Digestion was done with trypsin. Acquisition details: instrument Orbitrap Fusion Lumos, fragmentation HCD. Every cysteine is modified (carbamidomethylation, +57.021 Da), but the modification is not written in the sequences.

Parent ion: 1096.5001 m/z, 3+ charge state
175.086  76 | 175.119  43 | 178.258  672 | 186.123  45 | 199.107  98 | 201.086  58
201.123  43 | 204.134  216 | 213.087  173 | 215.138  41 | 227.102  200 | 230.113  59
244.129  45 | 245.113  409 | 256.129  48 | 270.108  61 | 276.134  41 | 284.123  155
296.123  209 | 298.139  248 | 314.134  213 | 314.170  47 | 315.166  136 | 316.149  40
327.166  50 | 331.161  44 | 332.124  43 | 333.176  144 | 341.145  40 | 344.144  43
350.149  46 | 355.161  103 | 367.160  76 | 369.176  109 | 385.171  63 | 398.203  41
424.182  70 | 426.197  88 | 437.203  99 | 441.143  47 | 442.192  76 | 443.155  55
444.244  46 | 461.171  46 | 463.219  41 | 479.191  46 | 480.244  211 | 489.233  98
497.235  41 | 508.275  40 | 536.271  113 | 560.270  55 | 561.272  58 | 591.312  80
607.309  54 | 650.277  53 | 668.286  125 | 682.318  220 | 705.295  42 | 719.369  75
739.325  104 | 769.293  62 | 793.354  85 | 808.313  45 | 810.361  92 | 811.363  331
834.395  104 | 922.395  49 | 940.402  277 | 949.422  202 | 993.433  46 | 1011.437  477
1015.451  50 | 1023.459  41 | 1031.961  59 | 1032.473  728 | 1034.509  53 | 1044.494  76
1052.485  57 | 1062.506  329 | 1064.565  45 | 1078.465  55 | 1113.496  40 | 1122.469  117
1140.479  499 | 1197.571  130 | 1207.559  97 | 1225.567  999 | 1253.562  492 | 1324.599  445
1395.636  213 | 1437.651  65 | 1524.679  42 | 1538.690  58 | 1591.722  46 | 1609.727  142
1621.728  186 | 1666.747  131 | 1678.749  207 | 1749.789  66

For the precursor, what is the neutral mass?
A neutral mass of 3286.478 Da follows from (m/z − 1.00728) × 3.

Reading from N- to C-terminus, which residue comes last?
It is lysine (K).

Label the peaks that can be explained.
ion	m/z
y2+ +GK	204.134
y3+ +E	333.176
y4+ +F	480.244
y5+ +W[+15.9949]	682.318
y6+ +E	811.363
y7+ +E	940.402
y8+ +A	1011.437
y9+ +E	1140.479
y10+ +L	1253.562
y11+ +A	1324.599
y12+ +A	1395.636
y13+ +E	1524.679
y14+ +P	1621.728
y15+ +G	1678.749
y16+ +A	1749.789
y19++ +PDT	1031.961
y20++ +Y	1113.496
b3+ +KSD	331.161
b4+ +L	444.244
b5+ +F	591.312
b6+ +Q	719.369
b7+ +D	834.395
b8+ +D	949.422
b9+ +L	1062.506
b10+ +Y	1225.567
b12+ +PD	1437.651
b13+ +T	1538.690
b14+ +A	1609.727
b15+ +G	1666.747
y2-H2O+	186.123
y3-H2O+	315.166
y3-NH3+	316.149
y4-NH3+	463.219
y6-H2O+	793.354
y7-H2O+	922.395
y8-H2O+	993.433
y9-H2O+	1122.469
y19-NH3++	1023.459
b2-NH3+	199.107
b3-NH3+	314.134
b9-H2O+	1044.494
b10-H2O+	1207.559
b14-H2O+	1591.722
a9+	1034.509
a10+	1197.571
internal EA	201.086
internal PD	213.087
internal PE	227.102
internal TAG	230.113
internal FQ	276.134
internal GPE	284.123
internal PEA	298.139
internal ALE	314.170
internal TAGP	327.166
internal EW[+15.9949]	332.124
internal DDL	344.144
internal W[+15.9949]F	350.149
internal AGPE	355.161
internal PEAA	369.176
internal PDTA	385.171
internal PDTAG	442.192
internal EW[+15.9949]F	479.191
internal DLYP	489.233

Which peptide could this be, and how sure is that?
KSDLFQDDLYPDTAGPEAALEAEEW[+15.9949]FEGK (confidence 0.90)

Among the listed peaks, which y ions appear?
y2, y3, y4, y5, y6, y7, y8, y9, y10, y11, y12, y13, y14, y15, y16, y19 and y20.

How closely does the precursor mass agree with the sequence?
-1.4 ppm, based on a calculated m/z of 1096.5016.